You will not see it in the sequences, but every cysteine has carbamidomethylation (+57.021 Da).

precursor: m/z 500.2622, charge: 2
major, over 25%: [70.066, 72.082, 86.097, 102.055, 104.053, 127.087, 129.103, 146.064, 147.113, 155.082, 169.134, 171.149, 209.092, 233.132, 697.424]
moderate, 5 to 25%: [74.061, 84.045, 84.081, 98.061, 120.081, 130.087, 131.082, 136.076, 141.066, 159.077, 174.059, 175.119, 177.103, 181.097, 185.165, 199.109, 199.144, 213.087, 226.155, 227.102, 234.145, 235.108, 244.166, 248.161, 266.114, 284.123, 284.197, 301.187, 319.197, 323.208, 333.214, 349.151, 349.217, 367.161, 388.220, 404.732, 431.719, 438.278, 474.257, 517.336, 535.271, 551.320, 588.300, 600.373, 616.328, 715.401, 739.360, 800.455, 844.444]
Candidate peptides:
- GPEVDISGPK as its M+1 isotope, probability 90%
- (ac)-MEPPKVEK, probability 5%
The fragments do not clearly separate these candidates.
Modifications: none
Theoretical neutral mass: 997.5080 Da
Explained intensity: 45%
Bond coverage: 7 of 9
Measured neutral mass: 998.510 Da (M+1 peak)
Peaks accounted for (best match):
70.066  immonium P
72.082  immonium V
84.045  immonium E-H2O
84.081  immonium K-NH3
86.097  immonium L/I
102.055  immonium E
127.087  a2
129.103  y1-H2O
130.087  y1-NH3
147.113  y1
155.082  b2
226.155  y2-H2O
244.166  y2
266.114  b3-H2O
284.123  b3
301.187  y3
388.220  y4
616.328  y6
715.401  y7
844.444  y8

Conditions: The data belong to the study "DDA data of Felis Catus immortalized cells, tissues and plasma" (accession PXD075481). The sample was obtained from Felis catus. Sample details: material: brain tissue; health: healthy. Digestion enzyme: trypsin. Precursors were fragmented using HCD; instrument: Q Exactive HF.